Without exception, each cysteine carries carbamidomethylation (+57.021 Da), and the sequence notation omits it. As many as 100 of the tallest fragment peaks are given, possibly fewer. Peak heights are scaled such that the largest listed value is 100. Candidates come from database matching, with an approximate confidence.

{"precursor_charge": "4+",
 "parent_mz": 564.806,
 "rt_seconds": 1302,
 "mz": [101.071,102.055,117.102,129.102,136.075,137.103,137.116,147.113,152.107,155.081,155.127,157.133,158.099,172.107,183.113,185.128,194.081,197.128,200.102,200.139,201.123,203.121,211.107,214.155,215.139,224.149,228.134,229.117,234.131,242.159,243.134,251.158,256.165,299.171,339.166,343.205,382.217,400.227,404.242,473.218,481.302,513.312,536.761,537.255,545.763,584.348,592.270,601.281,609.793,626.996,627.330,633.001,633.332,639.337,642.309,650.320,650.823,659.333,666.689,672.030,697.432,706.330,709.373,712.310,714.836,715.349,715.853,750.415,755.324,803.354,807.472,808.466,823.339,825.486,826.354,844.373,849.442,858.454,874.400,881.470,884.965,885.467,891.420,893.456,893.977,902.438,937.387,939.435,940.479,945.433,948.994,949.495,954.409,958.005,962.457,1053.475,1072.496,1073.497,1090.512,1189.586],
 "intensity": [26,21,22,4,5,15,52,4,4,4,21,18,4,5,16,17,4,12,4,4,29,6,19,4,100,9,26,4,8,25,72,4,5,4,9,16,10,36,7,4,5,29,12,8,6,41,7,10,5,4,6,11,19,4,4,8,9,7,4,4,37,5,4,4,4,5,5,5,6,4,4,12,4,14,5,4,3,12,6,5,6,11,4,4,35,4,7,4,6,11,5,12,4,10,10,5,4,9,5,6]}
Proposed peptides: {"LEVQATDR[+10.0083]EENK[+8.0142]QIALGTSK[+8.0142]": "99%"}
Molecular formula: C75[13C]18H160N20[15N]8O35; Share of listed intensity explained: 66%; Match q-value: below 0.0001; Protein: DNA topoisomerase 1 (TOP1, P11387); Position in protein: 701-720; Neutral mass: 2255.195 Da; Residues whose order the peaks leave open: L1-E2, T6-D7, R8-N11
Fragment annotation:
- a2, 215.139
- b2, 243.134
- y1-H2O, 137.116
- y6, 584.348
- y7, 697.432
- y4, 400.227
- y16 2+, 893.977
- int(EV-CO), 201.123
- y5, 513.312
- int(VQ), 228.134
- immonium Q, 101.071
- y2, 242.159
- y1, 155.127
- immonium E, 102.055
- int(EV-H2O), 211.107
- int(IA-CO), 157.133
- int(IA), 185.128
- y3, 343.205
- y8, 825.486
- y15 2+, 858.454
- y8-NH3, 808.466
- y17-NH3 2+, 949.495
- y16-NH3 2+, 885.467
- y4-H2O, 382.217
- y17 2+, 958.005
- y2-H2O, 224.149
- y8-H2O 2+, 404.242
- y16-H2O 2+, 884.965
- y3 2+, 172.107
- b17-NH3 2+, 948.994
- y9 2+, 481.302
- y13 2+, 750.415
- y8-H2O, 807.472
- int(QA), 200.102
- int(VQA), 299.171
- y18 3+, 672.030
- int(VQ-CO), 200.139
- int(NK[+8.0142]), 251.158
- int(EV), 229.117

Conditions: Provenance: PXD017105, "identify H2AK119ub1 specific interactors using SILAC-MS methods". The sample was sourced from Homo sapiens. Sample conditions: strain: HEK293T; material: nuclear extract pull-down; extract: mononucleosome pull-down, in-gel digest; bait: H2AK119ub1 mononucleosome and unmodified H2A mononucleosome mixed. Proteins were proteolysed with trypsin. Fragmentation: HCD; instrument: Q Exactive.